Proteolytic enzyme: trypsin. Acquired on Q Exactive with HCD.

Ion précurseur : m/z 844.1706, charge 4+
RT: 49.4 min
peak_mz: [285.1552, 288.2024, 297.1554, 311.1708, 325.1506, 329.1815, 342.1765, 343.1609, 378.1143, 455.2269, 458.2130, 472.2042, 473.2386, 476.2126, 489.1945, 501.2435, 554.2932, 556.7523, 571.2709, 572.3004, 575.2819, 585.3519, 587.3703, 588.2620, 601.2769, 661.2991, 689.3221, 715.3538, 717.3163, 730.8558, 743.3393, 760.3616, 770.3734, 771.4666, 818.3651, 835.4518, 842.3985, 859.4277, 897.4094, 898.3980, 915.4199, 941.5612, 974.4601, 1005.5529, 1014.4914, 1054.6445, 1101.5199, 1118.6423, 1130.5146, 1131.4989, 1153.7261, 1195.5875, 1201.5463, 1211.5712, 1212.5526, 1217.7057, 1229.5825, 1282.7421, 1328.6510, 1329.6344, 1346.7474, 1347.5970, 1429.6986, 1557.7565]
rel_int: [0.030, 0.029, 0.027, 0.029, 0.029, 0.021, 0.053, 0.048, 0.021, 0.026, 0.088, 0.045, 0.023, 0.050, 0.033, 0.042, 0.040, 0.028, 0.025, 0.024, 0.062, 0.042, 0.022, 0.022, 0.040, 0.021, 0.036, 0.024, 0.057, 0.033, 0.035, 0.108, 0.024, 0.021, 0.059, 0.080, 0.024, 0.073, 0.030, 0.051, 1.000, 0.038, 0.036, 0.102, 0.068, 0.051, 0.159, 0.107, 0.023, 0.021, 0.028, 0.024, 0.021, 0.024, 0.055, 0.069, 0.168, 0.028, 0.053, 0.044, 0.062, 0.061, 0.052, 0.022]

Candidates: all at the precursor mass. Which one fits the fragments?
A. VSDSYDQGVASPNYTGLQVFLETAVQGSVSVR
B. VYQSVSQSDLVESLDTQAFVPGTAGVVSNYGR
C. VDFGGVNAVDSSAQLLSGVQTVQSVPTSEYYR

C, that is, VDFGGVNAVDSSAQLLSGVQTVQSVPTSEYYR. Count the b and y ions that match: 0 for A, 0 for B and 19 for C.

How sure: 0.99
Fragment annotation: internal VNA (285.16); internal VQT-H2O (311.17); internal VQT (329.18); internal GVNA (342.18); y7^2 (458.21); b5 (476.21); y3 (501.24); b6 (575.28); b7 (689.32); y12^2 (715.35); y5 (717.32); b8-NH3 (743.34); b8 (760.36); y13-H2O^2 (770.37); y6 (818.37); b9-NH3 (842.40); b9 (859.43); y7-H2O (897.41); y7-NH3 (898.40); y7 (915.42); b10 (974.46); y8 (1014.49); y9 (1101.52); b12-H2O (1130.51); b12-NH3 (1131.50); b13-H2O (1201.55); y10-H2O (1211.57); y10-NH3 (1212.55); y10 (1229.58); y11 (1328.65); b14 (1347.60); y12 (1429.70); y13 (1557.76)